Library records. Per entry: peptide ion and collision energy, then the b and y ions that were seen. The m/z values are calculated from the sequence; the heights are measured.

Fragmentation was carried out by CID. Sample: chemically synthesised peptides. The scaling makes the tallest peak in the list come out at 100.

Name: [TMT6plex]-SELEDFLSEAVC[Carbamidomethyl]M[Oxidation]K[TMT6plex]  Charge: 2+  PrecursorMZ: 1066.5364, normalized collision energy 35
* 376.2757|11 (y1)
* 446.2448|18 (b2)
* 523.3112|4 (y2)
* 559.3289|14 (b3)
* 683.3418|12 (y3)
* 688.3715|23 (b4)
* 782.4102|7 (y4)
* 803.3984|100 (b5)
* 853.4473|18 (y5)
* 950.4669|33 (b6)
* 982.4899|11 (y6)
* 1150.5829|7 (b8)
* 1182.6060|7 (y8)
* 1279.6255|14 (b9)
* 1329.6744|18 (y9)
* 1350.6626|9 (b10)
* 1444.7013|7 (y10)
* 1449.7311|12 (b11)
* 1573.7439|4 (y11)

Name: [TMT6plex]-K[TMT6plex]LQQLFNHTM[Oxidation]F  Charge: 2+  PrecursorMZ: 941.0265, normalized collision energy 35
* 414.1693|4 (y3)
* 535.3604|4 (b5++)
* 551.2283|9 (y4)
* 587.4281|24 (b1)
* 608.8945|4 (b6++)
* 647.8161|3 (y10++)
* 665.2712|36 (y5)
* 665.9160|16 (b7++)
* 700.5121|7 (b2)
* 734.4454|94 (b8++)
* 784.9693|91 (b9++)
* 812.3396|10 (y6)
* 828.5707|15 (b3)
* 858.4870|100 (b10++)
* 925.4236|7 (y7)
* 956.6293|19 (b4)
* 1053.4822|1 (y8)
* 1069.7134|25 (b5)
* 1216.7819|37 (b6)
* 1294.6249|4 (y10)
* 1330.8247|36 (b7)
* 1467.8837|6 (b8)

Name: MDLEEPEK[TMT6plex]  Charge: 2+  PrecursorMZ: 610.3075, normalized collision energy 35
* 247.0747|4 (b2)
* 360.1588|7 (b3)
* 366.2105|1 (y4++)
* 376.2757|9 (y1)
* 487.2738|25 (y6++)
* 489.2014|19 (b4)
* 505.3183|4 (y2)
* 544.7873|1 (y7++)
* 602.3711|100 (y3)
* 618.2440|19 (b5)
* 715.2967|1 (b6)
* 731.4137|28 (y4)
* 844.3393|12 (b7)
* 860.4563|8 (y5)
* 973.5403|1 (y6)

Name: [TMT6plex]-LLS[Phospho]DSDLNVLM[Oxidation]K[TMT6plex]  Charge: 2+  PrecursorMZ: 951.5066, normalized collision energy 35
* 343.2543|20 (b1)
* 376.2757|54 (y1)
* 456.3383|26 (b2)
* 481.7990|4 (y6++)
* 523.3112|17 (y2)
* 539.3124|1 (y7++)
* 582.8284|4 (y8++)
* 636.3952|25 (y3)
* 640.3419|100 (y9++)
* 723.8411|4 (y10++)
* 735.4636|19 (y4)
* 738.3636|62 (b4)
* 780.3831|6 (y11++)
* 825.3957|23 (b5)
* 849.5065|90 (y5)
* 940.4226|17 (b6)
* 962.5906|68 (y6)
* 1053.5067|13 (b7)
* 1077.6176|26 (y7)
* 1164.6495|100 (y8)
* 1167.5496|14 (b8)
* 1266.6180|16 (b9)
* 1279.6765|38 (y9)
* 1379.7020|14 (b10)
* 1446.6749|10 (y10)
* 1526.7374|12 (b11)
* 1559.7589|4 (y11)

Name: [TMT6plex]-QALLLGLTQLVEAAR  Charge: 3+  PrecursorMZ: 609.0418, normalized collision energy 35
* 175.1190|7 (y1)
* 246.1561|16 (y2)
* 273.1557|4 (y5++)
* 317.1932|14 (y3)
* 429.2659|9 (b2)
* 444.2509|18 (y8++)
* 446.2358|74 (y4)
* 500.7929|7 (y9++)
* 529.3036|25 (y10++)
* 542.3500|42 (b3)
* 545.3042|88 (y5)
* 585.8457|65 (y11++)
* 642.3877|9 (y12++)
* 655.4340|33 (b4)
* 658.3882|33 (y6)
* 734.4483|5 (y14++)
* 768.5181|14 (b5)
* 786.4468|30 (y7)
* 825.5396|100 (b6)
* 887.4945|18 (y8)
* 938.6236|7 (b7)
* 1039.6713|4 (b8)
* 1057.6000|4 (y10)
* 1280.8140|2 (b10)

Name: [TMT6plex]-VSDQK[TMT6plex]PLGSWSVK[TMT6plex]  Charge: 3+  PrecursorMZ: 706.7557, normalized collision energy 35
* 329.2386|8 (b1)
* 376.2757|36 (y1)
* 416.2707|6 (b2)
* 446.7581|3 (y6++)
* 475.3441|15 (y2)
* 503.3002|1 (y7++)
* 508.8107|30 (b5++)
* 531.2976|69 (b3)
* 551.8265|3 (y8++)
* 557.3370|3 (b6++)
* 562.3762|20 (y3)
* 613.8791|18 (b7++)
* 642.3898|23 (b8++)
* 659.3562|8 (b4)
* 685.9058|31 (b9++)
* 730.4555|14 (y9++)
* 748.4555|16 (y4)
* 778.9455|9 (b10++)
* 794.4848|100 (y10++)
* 822.4615|16 (b11++)
* 835.4875|9 (y5)
* 851.9982|6 (y11++)
* 871.9957|3 (b12++)
* 892.5090|15 (y6)
* 895.5143|28 (y12++)
* 1005.5930|2 (y7)
* 1016.6141|5 (b5)
* 1102.6458|26 (y8)
* 1113.6669|2 (b6)
* 1226.7509|1 (b7)
* 1370.8044|1 (b9)

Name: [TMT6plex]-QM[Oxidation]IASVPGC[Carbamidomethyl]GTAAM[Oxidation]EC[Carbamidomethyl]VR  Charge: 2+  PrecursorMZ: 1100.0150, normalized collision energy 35
* 358.2288|4 (b1)
* 505.2642|4 (b2)
* 618.3483|8 (b3)
* 689.3854|12 (b4)
* 712.3100|12 (y13++)
* 776.4174|21 (b5)
* 847.8866|8 (y16++)
* 875.4858|46 (b6)
* 1010.4394|4 (y9)
* 1324.5443|100 (y12)
* 1423.6127|8 (y13)
* 1510.6447|12 (y14)
* 1581.6818|8 (y15)